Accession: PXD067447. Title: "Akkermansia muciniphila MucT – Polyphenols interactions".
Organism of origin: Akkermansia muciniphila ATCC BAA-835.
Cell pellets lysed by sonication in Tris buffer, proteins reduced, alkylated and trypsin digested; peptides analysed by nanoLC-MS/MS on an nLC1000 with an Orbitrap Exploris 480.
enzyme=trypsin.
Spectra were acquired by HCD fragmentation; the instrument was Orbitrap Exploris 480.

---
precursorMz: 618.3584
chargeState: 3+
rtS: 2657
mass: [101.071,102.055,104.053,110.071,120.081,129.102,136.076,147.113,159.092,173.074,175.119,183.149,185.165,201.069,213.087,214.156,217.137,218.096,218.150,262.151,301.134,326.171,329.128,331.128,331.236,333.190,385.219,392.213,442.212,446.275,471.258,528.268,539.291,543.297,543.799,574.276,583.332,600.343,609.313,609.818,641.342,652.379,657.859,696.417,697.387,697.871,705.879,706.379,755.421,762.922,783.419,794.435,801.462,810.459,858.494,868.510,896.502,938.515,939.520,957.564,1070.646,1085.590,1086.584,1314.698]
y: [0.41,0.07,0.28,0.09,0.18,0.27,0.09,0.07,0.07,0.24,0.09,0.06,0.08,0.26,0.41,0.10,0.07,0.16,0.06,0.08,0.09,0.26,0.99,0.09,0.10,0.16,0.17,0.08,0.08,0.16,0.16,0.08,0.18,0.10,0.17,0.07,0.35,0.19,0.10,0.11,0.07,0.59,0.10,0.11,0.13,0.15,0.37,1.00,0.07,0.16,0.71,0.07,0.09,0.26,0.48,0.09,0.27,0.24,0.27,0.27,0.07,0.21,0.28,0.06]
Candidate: RIDPGIMIVGEELVLAK (very high, 99%)
Modifications: none
Elemental formula: C83H145N21O24S
Explained intensity: 32%
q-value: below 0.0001
Peak annotations: b7 (783.419) | b6 (652.379) | y8 (858.494) | imm. M (104.053) | y9 (957.564) | b8 (896.502) | y1-H2O (129.102) | int IDP (326.171) | b5 (539.291) | b3 (385.219) | y3 (331.236) | a8 (868.510) | b7^2+ (392.213) | a7 (755.421) | imm. E (102.055) | y10 (1070.646) | y1 (147.113) | y2 (218.150)